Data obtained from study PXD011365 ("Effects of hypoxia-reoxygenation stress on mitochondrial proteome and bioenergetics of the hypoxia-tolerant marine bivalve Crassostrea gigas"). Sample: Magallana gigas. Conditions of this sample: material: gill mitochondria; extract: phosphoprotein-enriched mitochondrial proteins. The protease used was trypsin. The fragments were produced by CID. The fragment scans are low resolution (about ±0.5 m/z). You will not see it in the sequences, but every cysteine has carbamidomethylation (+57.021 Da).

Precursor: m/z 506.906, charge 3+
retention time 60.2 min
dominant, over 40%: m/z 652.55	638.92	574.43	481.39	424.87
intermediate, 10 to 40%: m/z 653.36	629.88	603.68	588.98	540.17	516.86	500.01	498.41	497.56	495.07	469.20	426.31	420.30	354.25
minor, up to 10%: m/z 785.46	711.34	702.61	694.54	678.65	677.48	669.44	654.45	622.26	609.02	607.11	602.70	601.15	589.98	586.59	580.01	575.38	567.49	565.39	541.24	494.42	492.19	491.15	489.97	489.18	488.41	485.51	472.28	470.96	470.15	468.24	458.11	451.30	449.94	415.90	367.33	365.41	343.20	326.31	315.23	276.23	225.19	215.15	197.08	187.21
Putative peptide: ELEDALDGERDTR
Chance of being right: 0.99
Explained intensity: 54%
Cleavages seen: 7 of 12
Taxon: Magallana gigas
Precursor neutral mass: 1517.696 Da
Assignments:
m/z 215.15: a2
m/z 225.19: b2-H2O
m/z 276.23: y2
m/z 354.25: b3-H2O
m/z 367.33: y6 2+
m/z 424.87: y7 2+
m/z 426.31: y11 3+
m/z 469.20: b4-H2O
m/z 470.15: b4-H2O M+1
m/z 481.39: y8 2+
m/z 516.86: y9 2+
m/z 540.17: b5-H2O
m/z 541.24: b5-H2O M+1
m/z 574.43: y10 2+
m/z 622.26: b11 2+
m/z 629.88: y11-H2O 2+
m/z 638.92: y11 2+